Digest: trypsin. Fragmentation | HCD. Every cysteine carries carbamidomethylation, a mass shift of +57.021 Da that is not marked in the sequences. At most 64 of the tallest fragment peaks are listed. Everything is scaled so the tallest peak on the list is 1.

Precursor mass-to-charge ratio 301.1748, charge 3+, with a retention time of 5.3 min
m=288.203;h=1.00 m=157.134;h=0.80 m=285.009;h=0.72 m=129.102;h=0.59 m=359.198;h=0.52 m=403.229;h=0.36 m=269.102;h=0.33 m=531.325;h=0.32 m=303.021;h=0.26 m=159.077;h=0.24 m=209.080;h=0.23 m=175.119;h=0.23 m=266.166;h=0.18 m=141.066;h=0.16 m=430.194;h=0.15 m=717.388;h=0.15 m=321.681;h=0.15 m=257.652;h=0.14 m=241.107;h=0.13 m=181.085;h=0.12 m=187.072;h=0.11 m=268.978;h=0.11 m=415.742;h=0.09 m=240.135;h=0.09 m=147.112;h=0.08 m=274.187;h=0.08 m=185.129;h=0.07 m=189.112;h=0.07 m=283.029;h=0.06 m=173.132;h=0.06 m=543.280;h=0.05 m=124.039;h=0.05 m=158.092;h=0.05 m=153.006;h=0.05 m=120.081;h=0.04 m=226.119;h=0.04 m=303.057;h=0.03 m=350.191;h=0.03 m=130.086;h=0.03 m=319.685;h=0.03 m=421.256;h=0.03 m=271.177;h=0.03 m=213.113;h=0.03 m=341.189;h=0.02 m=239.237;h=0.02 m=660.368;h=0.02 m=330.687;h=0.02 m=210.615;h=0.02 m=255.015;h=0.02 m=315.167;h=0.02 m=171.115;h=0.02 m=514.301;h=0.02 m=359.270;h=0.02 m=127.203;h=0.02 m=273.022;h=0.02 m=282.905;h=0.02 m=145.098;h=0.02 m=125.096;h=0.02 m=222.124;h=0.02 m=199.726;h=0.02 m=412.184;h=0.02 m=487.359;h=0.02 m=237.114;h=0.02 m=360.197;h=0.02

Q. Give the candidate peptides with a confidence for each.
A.
- AIGEKDLR 0.99

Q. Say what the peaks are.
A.
157.134 → a2
158.092 → y1-NH3
159.077 → int GE-CO
175.119 → y1
185.129 → b2
187.072 → int GE
257.652 → y4-NH3²⁺
266.166 → y4²⁺
271.177 → y2-NH3
288.203 → y2
315.167 → int GEK
321.681 → y5-H2O²⁺
330.687 → y5²⁺
350.191 → y6-H2O²⁺
359.198 → y6²⁺
403.229 → y3
415.742 → y7²⁺
430.194 → int GEKD
514.301 → y4-NH3
531.325 → y4
660.368 → y5
717.388 → y6

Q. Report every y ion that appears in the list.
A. y1, y2, y3, y4, y5, y6 and y7.

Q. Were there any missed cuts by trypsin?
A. Total missed: 1 (after K5).

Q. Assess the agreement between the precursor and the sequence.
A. A theoretical m/z of 301.1749 puts the error at -0.3 ppm.

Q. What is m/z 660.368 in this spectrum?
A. m/z: 660.368 | Ion: y5 | Description: the last 5 residues (EKDLR), charge 1+